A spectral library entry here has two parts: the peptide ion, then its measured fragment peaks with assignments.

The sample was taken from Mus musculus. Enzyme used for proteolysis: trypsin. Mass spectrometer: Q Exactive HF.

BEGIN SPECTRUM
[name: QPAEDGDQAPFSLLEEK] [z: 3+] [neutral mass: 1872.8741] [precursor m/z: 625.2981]
101.071	14 [a1]
102.055	16 [imm E]
120.081	28 [imm F]
129.066	14
129.102	16 [y1-H2O]
130.086	10 [y1-NH3]
136.076	24
147.112	30 [y1]
153.310	8
175.118	16
185.164	27
195.076	10
197.129	8
200.139	28
201.087	12 [int AE]
213.252	72
215.139	8
217.134	14 [int PF-CO]
239.094	13
245.128	11 [int PF]
258.108	10
259.074	30
276.155	15 [y2]
295.212	8
303.944	10
409.171	9 [b4-NH3]
459.699	8
472.758	10 [y8-H2O²⁺]
476.250	8
481.762	49 [y8²⁺]
516.176	27
558.329	9 [int PFSLL]
598.244	9 [b6]
622.355	37
695.260	31 [b7-H2O]
713.271	14 [b7]
718.393	43 [y6]
730.298	26
735.441	14
823.320	12 [b8-H2O]
841.326	23 [b8]
865.463	43 [y7]
866.556	9
894.351	13 [b9-H2O]
912.363	12 [b9]
962.518	100 [y8]
END SPECTRUM
Confidence: very high

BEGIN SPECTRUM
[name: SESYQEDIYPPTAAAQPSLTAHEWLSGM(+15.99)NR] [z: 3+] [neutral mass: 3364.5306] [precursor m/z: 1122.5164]
101.071	2 [imm Q]
136.076	6 [imm Y]
189.086	2 [a2]
217.081	4 [b2]
223.107	2 [int SY-CO]
251.103	2 [int SY]
258.108	3 [int QE]
272.170	2
279.133	2
286.103	2 [b3-H2O]
292.128	2 [int YQ]
296.160	1 [int PPT]
304.113	6 [b3]
373.134	5 [int QED]
379.161	2 [int SYQ]
421.169	1 [int YQE]
438.233	5 [int PPTAA]
449.165	3 [b4-H2O]
493.221	1 [y4]
508.201	2 [int ESYQ]
509.271	5 [int PPTAAA]
516.252	1 [y5-CH4SO]
536.198	2 [int YQED]
580.249	2 [y5]
595.236	2 [b5]
605.218	2
623.231	2
637.327	12
649.283	2
690.342	2
724.273	2 [b6]
751.365	2
789.408	2
800.390	6
807.887	6 [y14²⁺]
821.293	2 [b7-H2O]
839.300	6 [b7]
861.444	2
879.419	3 [y7]
907.937	2
934.375	5 [b8-H2O]
952.385	4 [b8]
978.469	2 [y18²⁺]
1021.448	2
1056.564	7
1077.515	5 [y20²⁺]
1085.537	2
1094.049	27 [y21-CH4SO²⁺]
1094.425	2
1115.447	2 [b9]
1117.036	5 [y21-H2O²⁺]
1117.547	8 [y21-NH3²⁺]
1126.048	100 [y21²⁺]
1145.515	1 [y9]
1175.577	5 [y22-CH4SO²⁺]
1207.579	20 [y22²⁺]
1264.620	2
1317.602	2 [y11]
1321.626	2 [y24²⁺]
1322.134	4 [y24²⁺ 13C]
1386.155	2 [y25²⁺]
1550.765	6 [y14-CH4SO]
1614.773	17 [y14]
1813.851	2 [y16]
END SPECTRUM
Confidence: very high